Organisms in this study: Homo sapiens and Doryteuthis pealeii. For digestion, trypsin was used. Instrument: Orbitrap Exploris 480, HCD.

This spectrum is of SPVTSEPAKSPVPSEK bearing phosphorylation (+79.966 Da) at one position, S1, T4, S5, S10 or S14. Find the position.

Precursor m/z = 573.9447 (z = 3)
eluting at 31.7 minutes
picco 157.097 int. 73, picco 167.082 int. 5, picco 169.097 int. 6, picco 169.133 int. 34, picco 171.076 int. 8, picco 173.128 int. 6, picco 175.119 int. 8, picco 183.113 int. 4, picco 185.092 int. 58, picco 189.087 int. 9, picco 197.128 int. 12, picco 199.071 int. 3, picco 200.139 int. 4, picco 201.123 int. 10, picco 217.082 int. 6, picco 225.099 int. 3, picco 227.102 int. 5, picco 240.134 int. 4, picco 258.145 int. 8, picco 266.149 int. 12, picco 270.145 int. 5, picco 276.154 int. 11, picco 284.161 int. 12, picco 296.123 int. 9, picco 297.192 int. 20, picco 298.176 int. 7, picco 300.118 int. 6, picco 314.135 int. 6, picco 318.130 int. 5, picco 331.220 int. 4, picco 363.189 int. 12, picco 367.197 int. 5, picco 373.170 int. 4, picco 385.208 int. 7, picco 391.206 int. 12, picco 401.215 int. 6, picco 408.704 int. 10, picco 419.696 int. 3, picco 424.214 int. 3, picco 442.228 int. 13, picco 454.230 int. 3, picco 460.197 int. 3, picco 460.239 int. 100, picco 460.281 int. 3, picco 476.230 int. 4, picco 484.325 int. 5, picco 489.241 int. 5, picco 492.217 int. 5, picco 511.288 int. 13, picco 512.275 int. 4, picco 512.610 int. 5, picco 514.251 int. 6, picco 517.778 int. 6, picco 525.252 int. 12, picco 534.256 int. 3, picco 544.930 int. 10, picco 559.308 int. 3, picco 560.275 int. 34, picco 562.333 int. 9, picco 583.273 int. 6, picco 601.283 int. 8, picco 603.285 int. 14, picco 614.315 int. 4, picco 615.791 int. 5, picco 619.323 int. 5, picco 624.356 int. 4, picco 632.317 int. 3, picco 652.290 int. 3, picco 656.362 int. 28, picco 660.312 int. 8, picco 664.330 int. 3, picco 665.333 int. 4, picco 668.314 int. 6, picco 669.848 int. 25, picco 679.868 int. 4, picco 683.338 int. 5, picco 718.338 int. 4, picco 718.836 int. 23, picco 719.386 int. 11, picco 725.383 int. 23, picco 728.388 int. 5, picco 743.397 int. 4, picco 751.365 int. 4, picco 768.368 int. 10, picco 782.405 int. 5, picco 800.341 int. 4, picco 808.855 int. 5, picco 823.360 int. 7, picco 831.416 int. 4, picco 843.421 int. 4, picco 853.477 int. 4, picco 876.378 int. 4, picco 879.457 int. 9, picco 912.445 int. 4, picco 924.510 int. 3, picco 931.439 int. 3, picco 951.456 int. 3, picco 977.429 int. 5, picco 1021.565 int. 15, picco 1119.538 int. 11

The modification sits at S10, so the peptide is SPVTSEPAKS[+79.9663]PVPSEK. What is seen for y4 at 460.239, y5 at 559.308 and y6 at 656.362 fits S10 and does not fit S14. S10 accounts for y10^2 at 560.275, b6 at 601.283 and y10 at 1119.538, which S5 cannot do. y10^2 at 560.275, b6 at 601.283 and y10 at 1119.538: consistent with S10, not with T4.

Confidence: near certain, 99%
Assignments: {"460.239": "y4", "157.097": "a2", "185.092": "b2", "560.275": "y10^2", "169.133": "PV-CO internal", "656.362": "y6", "669.848": "y13-H3PO4^2", "725.383": "y7-H3PO4", "718.836": "y13^2", "297.192": "PAK internal", "1021.565": "y10-H3PO4", "442.228": "y4-H2O", "511.288": "y10-H3PO4^2", "266.149": "b3-H2O", "363.189": "y3", "197.128": "PV internal", "284.161": "b3", "1119.538": "y10", "719.386": "y14-H3PO4^2", "276.154": "y2", "544.930": "y15^3", "768.368": "y14^2", "201.123": "VT internal", "189.087": "TS internal", "879.457": "b9-H2O", "296.123": "SEP-H2O internal", "171.076": "TS-H2O internal", "601.283": "b6", "258.145": "y2-H2O", "660.312": "PAKS[+79.9663]PV internal", "385.208": "b4", "823.360": "y7", "298.176": "PVT internal", "169.097": "PA internal", "300.118": "TSE-H2O internal", "314.135": "SEP internal", "583.273": "b6-H2O", "514.251": "PVTSE internal", "668.314": "y12^2", "217.082": "SE internal", "173.128": "VT-CO internal", "367.197": "b4-H2O", "227.102": "EP internal", "619.323": "y12-H3PO4^2", "167.082": "b2-H2O", "615.791": "y11-H2O^2", "318.130": "TSE internal", "183.113": "VT-H2O internal", "200.139": "AK internal", "853.477": "y8-H3PO4", "476.230": "y8^2", "751.365": "b8-H2O", "951.456": "y8", "924.510": "y9-H3PO4", "559.308": "y5", "454.230": "b5-H2O", "199.071": "SE-H2O internal"}